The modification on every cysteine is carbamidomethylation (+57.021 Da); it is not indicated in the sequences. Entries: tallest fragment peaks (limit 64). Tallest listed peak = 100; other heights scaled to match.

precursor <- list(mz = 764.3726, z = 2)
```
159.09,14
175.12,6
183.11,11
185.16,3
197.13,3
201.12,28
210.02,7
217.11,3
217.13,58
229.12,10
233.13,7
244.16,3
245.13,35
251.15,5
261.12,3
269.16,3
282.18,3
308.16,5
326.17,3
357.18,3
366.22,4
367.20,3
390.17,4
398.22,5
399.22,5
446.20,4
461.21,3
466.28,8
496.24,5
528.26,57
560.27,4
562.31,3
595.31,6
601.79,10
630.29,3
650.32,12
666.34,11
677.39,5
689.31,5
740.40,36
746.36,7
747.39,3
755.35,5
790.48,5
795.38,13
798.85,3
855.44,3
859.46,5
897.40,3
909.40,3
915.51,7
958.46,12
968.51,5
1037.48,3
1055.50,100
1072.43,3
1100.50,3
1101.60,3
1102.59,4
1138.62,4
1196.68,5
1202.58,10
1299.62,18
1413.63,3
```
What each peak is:
ion	m/z
y3	367.20
y4	496.24
y5	595.31
y6	666.34
y7	795.38
y8	958.46
y9	1055.50
y9 2+	528.26
y10	1202.58
y10 2+	601.79
y11	1299.62
y11 2+	650.32
b2	229.12
b3	326.17
y9-H2O	1037.48
b3-H2O	308.16
a2	201.12
int(VP)	197.13
int(PF-CO)	217.13
int(PY-CO)	233.13
int(PF)	245.13
int(PY)	261.12
int(PYE)	390.17
int(PYEA)	461.21
int(PYEAV)	560.27
int(PYEAVE)	689.31
Proposed peptide: EVPFPYEAVEGYK (99%)
Elemental formula: C73H102N14O22
Precursor error: +0.9 ppm
Intensity explained: 67%
Bond coverage: 9 of 12
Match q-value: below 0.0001
Order not shown by the fragments: E1-V2, G11-K13

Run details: The sample under study is from Cricetulus griseus. Conditions of this sample: strain: CHO-K1 (monoclonal antibody producing); material: cells; medium: SFM-II; treatment: 37 °C (no shift). The proteins underwent trypsin digestion. Fragment spectra were generated by HCD and measured on Orbitrap Eclipse.